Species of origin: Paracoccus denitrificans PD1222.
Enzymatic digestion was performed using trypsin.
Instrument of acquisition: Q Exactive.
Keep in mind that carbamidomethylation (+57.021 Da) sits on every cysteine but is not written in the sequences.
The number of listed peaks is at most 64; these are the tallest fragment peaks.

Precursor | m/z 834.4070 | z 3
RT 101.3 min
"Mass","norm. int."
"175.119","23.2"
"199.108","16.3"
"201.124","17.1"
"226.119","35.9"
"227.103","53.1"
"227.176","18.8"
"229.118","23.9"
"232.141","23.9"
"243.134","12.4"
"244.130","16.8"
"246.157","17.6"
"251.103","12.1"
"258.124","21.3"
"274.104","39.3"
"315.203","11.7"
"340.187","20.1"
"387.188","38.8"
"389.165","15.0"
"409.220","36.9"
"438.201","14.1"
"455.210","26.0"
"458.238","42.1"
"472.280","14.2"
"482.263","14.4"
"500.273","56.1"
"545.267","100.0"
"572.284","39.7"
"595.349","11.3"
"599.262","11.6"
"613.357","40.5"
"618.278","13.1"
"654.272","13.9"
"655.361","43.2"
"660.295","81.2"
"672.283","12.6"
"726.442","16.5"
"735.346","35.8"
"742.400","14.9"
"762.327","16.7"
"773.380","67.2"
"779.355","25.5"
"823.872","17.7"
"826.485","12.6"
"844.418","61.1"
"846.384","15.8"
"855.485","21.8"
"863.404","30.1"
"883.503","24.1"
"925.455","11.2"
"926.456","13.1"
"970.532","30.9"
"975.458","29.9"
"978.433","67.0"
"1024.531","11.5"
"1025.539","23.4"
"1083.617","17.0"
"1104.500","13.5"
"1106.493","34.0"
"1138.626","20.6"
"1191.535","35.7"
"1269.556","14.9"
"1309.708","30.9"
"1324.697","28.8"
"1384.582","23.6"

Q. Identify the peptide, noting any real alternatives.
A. SGEILILEPDGSVSEMALDSPEGR 99%

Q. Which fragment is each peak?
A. 175.119 (y1) | 199.108 (int(EP-CO)) | 201.124 (int(LD-CO)) | 226.119 (int(GSV-H2O)) | 227.103 (int(EP)) | 227.176 (int(IL)) | 229.118 (int(LD)) | 232.141 (y2) | 243.134 (int(EI)) | 244.130 (int(GSV)) | 274.104 (b3) | 340.187 (int(LEP)) | 387.188 (b4) | 458.238 (y4) | 472.280 (a5) | 482.263 (b5-H2O) | 500.273 (b5) | 545.267 (y5) | 595.349 (b6-H2O) | 613.357 (b6) | 660.295 (y6) | 726.442 (b7) | 773.380 (y7) | 823.872 (y16^2) | 844.418 (y8) | 855.485 (b8) | 975.458 (y9) | 1104.500 (y10) | 1191.535 (y11)